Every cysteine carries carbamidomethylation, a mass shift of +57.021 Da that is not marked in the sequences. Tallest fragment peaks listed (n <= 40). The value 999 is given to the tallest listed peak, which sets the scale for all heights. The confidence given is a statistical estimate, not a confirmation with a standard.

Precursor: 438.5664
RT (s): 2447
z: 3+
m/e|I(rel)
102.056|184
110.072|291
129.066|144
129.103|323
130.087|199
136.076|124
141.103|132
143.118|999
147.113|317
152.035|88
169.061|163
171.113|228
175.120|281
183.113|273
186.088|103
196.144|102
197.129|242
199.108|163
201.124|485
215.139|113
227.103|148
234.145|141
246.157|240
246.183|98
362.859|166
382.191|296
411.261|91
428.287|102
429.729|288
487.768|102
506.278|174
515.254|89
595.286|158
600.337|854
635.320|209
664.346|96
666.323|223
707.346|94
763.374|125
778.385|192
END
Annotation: 147.113 (y(1)), 487.768 (y(8)++), 186.088 (b(2)), 129.103 (y(1)-H2O), 130.087 (y(1)-NH3), 169.061 (b(2)-NH3), 102.056 (immonium E), 110.072 (immonium H), 136.076 (immonium Y)
Match: GQPGHAYLETLK, probability 0.90
Calculated monoisotopic mass: 1312.6776 Da
Mass error: -0.1 ppm
Bonds covered: 3 of 11
Protein: Utrophin (UTRN, P46939)
Protein positions: 906-917
Species: Homo sapiens
Measured neutral mass: 1312.677 Da
Residues whose order the peaks leave open: G1-Q2, P3-G4, H5-L11

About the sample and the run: This one is from Homo sapiens. Sample details: time: 3 h; method: label-free. Proteins were digested with trypsin. The experiment used HCD for fragmentation.